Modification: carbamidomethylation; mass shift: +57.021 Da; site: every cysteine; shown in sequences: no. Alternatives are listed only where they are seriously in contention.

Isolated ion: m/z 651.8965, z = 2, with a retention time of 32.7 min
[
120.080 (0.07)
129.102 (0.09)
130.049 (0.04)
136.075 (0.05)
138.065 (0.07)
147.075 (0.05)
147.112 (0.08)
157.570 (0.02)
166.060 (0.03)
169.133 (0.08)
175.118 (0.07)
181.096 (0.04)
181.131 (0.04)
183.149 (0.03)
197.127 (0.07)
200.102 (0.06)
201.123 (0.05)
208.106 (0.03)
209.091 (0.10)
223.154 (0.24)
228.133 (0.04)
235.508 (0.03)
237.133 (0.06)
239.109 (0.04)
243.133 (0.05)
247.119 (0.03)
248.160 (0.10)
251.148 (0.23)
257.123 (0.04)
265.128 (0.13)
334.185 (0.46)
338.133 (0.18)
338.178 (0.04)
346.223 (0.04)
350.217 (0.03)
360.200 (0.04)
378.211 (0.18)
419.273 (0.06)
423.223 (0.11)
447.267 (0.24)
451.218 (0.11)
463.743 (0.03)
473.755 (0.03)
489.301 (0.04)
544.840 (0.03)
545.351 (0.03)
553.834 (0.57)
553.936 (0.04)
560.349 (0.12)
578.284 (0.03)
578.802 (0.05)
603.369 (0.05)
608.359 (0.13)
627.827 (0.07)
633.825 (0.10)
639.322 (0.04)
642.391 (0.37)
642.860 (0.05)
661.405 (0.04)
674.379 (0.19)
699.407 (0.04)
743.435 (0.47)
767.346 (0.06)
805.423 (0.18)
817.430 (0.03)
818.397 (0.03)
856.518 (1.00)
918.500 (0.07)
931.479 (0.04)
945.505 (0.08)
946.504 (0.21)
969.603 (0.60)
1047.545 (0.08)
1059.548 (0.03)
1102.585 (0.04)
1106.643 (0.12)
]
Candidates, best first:
- PVHILTPIASVR | 99%
Chemical formula: C60H103N17O15
Peak assignments:
mz,ion
169.133,a2
175.118,y1
197.127,b2
223.154,int HI-CO
237.133,int VH
251.148,int HI
334.185,b3
350.217,int VHI
419.273,a4
447.267,b4
553.834,y10²⁺
560.349,b5
603.369,y11²⁺
642.391,y6
661.405,b6
743.435,y7
856.518,y8
969.603,y9

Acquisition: The digest was prepared with trypsin. Spectra were acquired by HCD fragmentation; the instrument was Orbitrap Exploris 480.